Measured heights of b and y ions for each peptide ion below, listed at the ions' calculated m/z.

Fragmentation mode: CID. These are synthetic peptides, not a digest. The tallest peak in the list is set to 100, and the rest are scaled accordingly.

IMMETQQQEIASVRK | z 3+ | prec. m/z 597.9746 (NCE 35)
Mz 201.645 Int 1 y3^2
Mz 245.132 Int 7 b2
Mz 245.161 Int 7 y4^2
Mz 303.214 Int 1 y2
Mz 376.172 Int 1 b3
Mz 402.282 Int 1 y3
Mz 465.772 Int 1 y8^2
Mz 489.314 Int 1 y4
Mz 505.215 Int 2 b4
Mz 529.801 Int 2 y9^2
Mz 560.352 Int 3 y5
Mz 644.354 Int 9 y11^2
Mz 673.436 Int 1 y6
Mz 708.876 Int 14 y12^2
Mz 734.321 Int 1 b6
Mz 774.396 Int 100 y13^2
Mz 802.478 Int 1 y7
Mz 823.405 Int 1 b14^2
Mz 839.916 Int 11 y14^2
Mz 862.380 Int 1 b7
Mz 930.537 Int 1 y8
Mz 990.438 Int 1 b8
Mz 1058.595 Int 1 y9
Mz 1119.481 Int 1 b9

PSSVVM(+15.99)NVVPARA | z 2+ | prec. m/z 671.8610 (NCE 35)
Mz 246.156 Int 4 y2
Mz 272.124 Int 3 b3
Mz 317.193 Int 1 y3
Mz 371.193 Int 9 b4
Mz 414.246 Int 100 y4
Mz 437.234 Int 3 y8^2
Mz 470.261 Int 18 b5
Mz 513.314 Int 34 y5
Mz 536.303 Int 3 y10^2
Mz 579.819 Int 5 y11^2
Mz 612.383 Int 18 y6
Mz 617.296 Int 15 b6
Mz 623.335 Int 8 y12^2
Mz 627.337 Int 67 b12^2
Mz 726.426 Int 11 y7
Mz 731.339 Int 5 b7
Mz 830.408 Int 13 b8
Mz 873.461 Int 13 y8
Mz 929.476 Int 46 b9
Mz 972.530 Int 16 y9
Mz 1026.529 Int 1 b10
Mz 1071.598 Int 2 y10
Mz 1097.566 Int 3 b11
Mz 1158.630 Int 4 y11
Mz 1245.662 Int 1 y12
Mz 1253.667 Int 1 b12

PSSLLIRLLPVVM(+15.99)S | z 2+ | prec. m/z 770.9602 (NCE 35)
Mz 253.085 Int 2 y2
Mz 272.124 Int 1 b3
Mz 352.154 Int 6 y3
Mz 384.242 Int 1 b7^2
Mz 385.208 Int 1 b4
Mz 440.784 Int 1 b8^2
Mz 451.222 Int 1 y4
Mz 497.326 Int 1 b9^2
Mz 498.292 Int 1 b5
Mz 522.318 Int 1 y9^2
Mz 545.853 Int 1 b10^2
Mz 548.275 Int 68 y5
Mz 595.387 Int 2 b11^2
Mz 611.376 Int 2 b6
Mz 635.402 Int 1 y11^2
Mz 644.921 Int 4 b12^2
Mz 661.359 Int 7 y6
Mz 678.918 Int 1 y12^2
Mz 718.439 Int 16 b13^2
Mz 722.434 Int 1 y13^2
Mz 767.477 Int 1 b7
Mz 880.561 Int 6 b8
Mz 930.544 Int 3 y8
Mz 993.646 Int 100 b9
Mz 1043.628 Int 3 y9
Mz 1090.698 Int 1 b10
Mz 1156.712 Int 1 y10
Mz 1189.767 Int 9 b11
Mz 1269.796 Int 1 y11
Mz 1288.835 Int 9 b12
Mz 1356.828 Int 1 y12
Mz 1435.870 Int 1 b13
Mz 1443.860 Int 1 y13

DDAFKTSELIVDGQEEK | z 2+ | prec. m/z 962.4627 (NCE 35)
Mz 276.155 Int 3 y2
Mz 302.098 Int 9 b3
Mz 405.198 Int 5 y3
Mz 449.167 Int 9 b4
Mz 459.232 Int 1 y8^2
Mz 504.238 Int 1 b9^2
Mz 533.257 Int 4 y4
Mz 577.262 Int 5 b5
Mz 580.296 Int 1 y10^2
Mz 590.278 Int 86 y5
Mz 610.314 Int 1 b11^2
Mz 674.336 Int 2 y12^2
Mz 678.309 Int 20 b6
Mz 705.305 Int 49 y6
Mz 738.383 Int 17 y13^2
Mz 760.367 Int 1 b14^2
Mz 765.341 Int 7 b7
Mz 804.373 Int 75 y7
Mz 811.917 Int 22 y14^2
Mz 824.889 Int 4 b15^2
Mz 847.436 Int 44 y15^2
Mz 894.384 Int 14 b8
Mz 904.949 Int 71 y16^2
Mz 917.457 Int 53 y8
Mz 1007.468 Int 16 b9
Mz 1030.542 Int 45 y9
Mz 1120.552 Int 29 b10
Mz 1159.584 Int 21 y10
Mz 1219.620 Int 27 b11
Mz 1246.616 Int 59 y11
Mz 1334.647 Int 50 b12
Mz 1347.664 Int 100 y12
Mz 1391.669 Int 2 b13
Mz 1475.759 Int 18 y13
Mz 1519.728 Int 4 b14
Mz 1622.827 Int 1 y14
Mz 1648.770 Int 6 b15
Mz 1777.813 Int 4 b16

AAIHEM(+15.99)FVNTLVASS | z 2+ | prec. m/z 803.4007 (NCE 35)
Mz 256.166 Int 1 b3
Mz 264.119 Int 2 y3
Mz 363.187 Int 4 y4
Mz 393.224 Int 2 b4
Mz 458.223 Int 2 b8^2
Mz 476.271 Int 4 y5
Mz 515.245 Int 2 b9^2
Mz 522.267 Int 2 b5
Mz 565.769 Int 11 b10^2
Mz 577.319 Int 5 y6
Mz 622.311 Int 25 b11^2
Mz 669.302 Int 7 b6
Mz 671.845 Int 100 b12^2
Mz 691.362 Int 11 y7
Mz 707.363 Int 77 b13^2
Mz 732.364 Int 20 y13^2
Mz 750.879 Int 56 b14^2
Mz 790.430 Int 2 y8
Mz 816.371 Int 3 b7
Mz 915.439 Int 13 b8
Mz 937.499 Int 2 y9
Mz 1029.482 Int 6 b9
Mz 1084.534 Int 2 y10
Mz 1130.530 Int 8 b10
Mz 1213.577 Int 1 y11
Mz 1243.614 Int 20 b11
Mz 1342.682 Int 20 b12
Mz 1350.636 Int 1 y12
Mz 1413.719 Int 2 b13
Mz 1500.752 Int 1 b14

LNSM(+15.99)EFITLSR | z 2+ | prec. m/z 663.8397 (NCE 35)
Mz 228.134 Int 12 b2
Mz 262.151 Int 22 y2
Mz 295.187 Int 1 y5^2
Mz 315.166 Int 5 b3
Mz 368.721 Int 1 y6^2
Mz 375.235 Int 23 y3
Mz 433.243 Int 1 y7^2
Mz 462.202 Int 5 b4
Mz 476.283 Int 100 y4
Mz 506.760 Int 3 y8^2
Mz 550.276 Int 54 y9^2
Mz 589.367 Int 44 y5
Mz 591.244 Int 11 b5
Mz 607.298 Int 22 y10^2
Mz 736.435 Int 39 y6
Mz 738.313 Int 15 b6
Mz 851.397 Int 24 b7
Mz 865.478 Int 34 y7
Mz 952.444 Int 6 b8
Mz 1012.513 Int 16 y8
Mz 1065.529 Int 11 b9
Mz 1099.545 Int 64 y9
Mz 1152.561 Int 7 b10
Mz 1213.588 Int 2 y10

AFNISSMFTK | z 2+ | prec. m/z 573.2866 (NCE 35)
Mz 219.113 Int 14 b2
Mz 248.160 Int 5 y2
Mz 333.156 Int 23 b3
Mz 395.229 Int 8 y3
Mz 446.240 Int 41 b4
Mz 464.234 Int 10 y8^2
Mz 526.269 Int 9 y4
Mz 533.272 Int 13 b5
Mz 537.768 Int 5 y9^2
Mz 613.301 Int 28 y5
Mz 620.304 Int 4 b6
Mz 700.333 Int 100 y6
Mz 751.344 Int 3 b7
Mz 813.417 Int 26 y7
Mz 898.413 Int 6 b8
Mz 927.460 Int 59 y8
Mz 999.460 Int 7 b9
Mz 1074.529 Int 1 y9

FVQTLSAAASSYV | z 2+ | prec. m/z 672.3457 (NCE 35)
Mz 247.144 Int 3 b2
Mz 281.150 Int 13 y2
Mz 368.182 Int 10 y3
Mz 375.203 Int 8 b3
Mz 455.214 Int 34 y4
Mz 476.250 Int 6 b4
Mz 526.251 Int 41 y5
Mz 589.334 Int 64 b5
Mz 597.288 Int 50 y6
Mz 668.325 Int 1 y7
Mz 676.366 Int 1 b6
Mz 747.404 Int 21 b7
Mz 755.357 Int 100 y8
Mz 818.441 Int 31 b8
Mz 868.441 Int 7 y9
Mz 889.478 Int 45 b9
Mz 969.489 Int 12 y10
Mz 976.510 Int 19 b10
Mz 1063.542 Int 6 b11
Mz 1097.547 Int 2 y11
Mz 1226.605 Int 4 b12